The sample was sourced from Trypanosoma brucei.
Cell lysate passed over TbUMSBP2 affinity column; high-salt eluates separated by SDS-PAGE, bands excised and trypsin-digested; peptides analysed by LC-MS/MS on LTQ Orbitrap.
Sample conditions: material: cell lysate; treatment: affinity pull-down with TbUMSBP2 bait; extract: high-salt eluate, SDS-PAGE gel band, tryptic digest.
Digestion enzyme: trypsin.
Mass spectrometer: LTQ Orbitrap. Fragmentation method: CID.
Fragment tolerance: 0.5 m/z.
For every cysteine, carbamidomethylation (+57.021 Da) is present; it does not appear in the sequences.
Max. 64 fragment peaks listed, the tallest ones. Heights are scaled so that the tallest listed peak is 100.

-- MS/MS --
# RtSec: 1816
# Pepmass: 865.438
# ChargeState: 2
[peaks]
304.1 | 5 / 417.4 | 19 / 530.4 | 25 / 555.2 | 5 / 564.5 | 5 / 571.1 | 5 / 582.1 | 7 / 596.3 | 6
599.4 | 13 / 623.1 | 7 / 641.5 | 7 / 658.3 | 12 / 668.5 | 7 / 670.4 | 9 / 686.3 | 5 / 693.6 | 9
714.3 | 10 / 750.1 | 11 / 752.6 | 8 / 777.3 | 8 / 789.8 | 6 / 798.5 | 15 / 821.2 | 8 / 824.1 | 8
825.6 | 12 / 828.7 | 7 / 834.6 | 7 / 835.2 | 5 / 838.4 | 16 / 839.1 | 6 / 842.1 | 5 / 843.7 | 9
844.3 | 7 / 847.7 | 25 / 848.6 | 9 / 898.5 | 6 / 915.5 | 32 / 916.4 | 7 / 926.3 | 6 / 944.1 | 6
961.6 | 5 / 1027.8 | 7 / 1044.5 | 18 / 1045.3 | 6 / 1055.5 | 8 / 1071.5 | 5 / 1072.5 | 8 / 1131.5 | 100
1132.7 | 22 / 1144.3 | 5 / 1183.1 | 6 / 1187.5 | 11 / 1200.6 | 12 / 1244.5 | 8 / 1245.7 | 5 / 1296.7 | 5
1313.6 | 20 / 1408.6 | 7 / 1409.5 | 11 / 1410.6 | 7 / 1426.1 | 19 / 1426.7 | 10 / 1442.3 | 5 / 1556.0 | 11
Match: LENEISEQEQLLER (almost certain, 99%)
Molecular formula: C72H120N20O29; Monoisotopic mass: 1728.8530 Da; Bonds covered: 9 of 13; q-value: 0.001; Observed mass: 1728.861 Da; Order not shown by the fragments: L1-E4, Q8-E9
Labelled peaks:
m/z 304.1: y2
m/z 417.4: y3
m/z 530.4: y4
m/z 582.1: b5-NH3
m/z 599.4: b5
m/z 623.1: y10(2+)
m/z 641.5: y5-NH3
m/z 658.3: y5 or a6
m/z 668.5: b6-H2O
m/z 686.3: b6
m/z 798.5: b7-NH3
m/z 898.5: y7-NH3
m/z 915.5: y7
m/z 916.4: y7 M+1
m/z 926.3: b8-NH3
m/z 1044.5: y8
m/z 1045.3: y8 M+1
m/z 1055.5: b9-NH3
m/z 1072.5: b9
m/z 1131.5: y9
m/z 1132.7: y9 M+1
m/z 1200.6: b10
m/z 1244.5: y10
m/z 1245.7: y10 M+1
m/z 1296.7: b11-NH3
m/z 1313.6: b11
m/z 1426.7: b12
m/z 1556.0: b13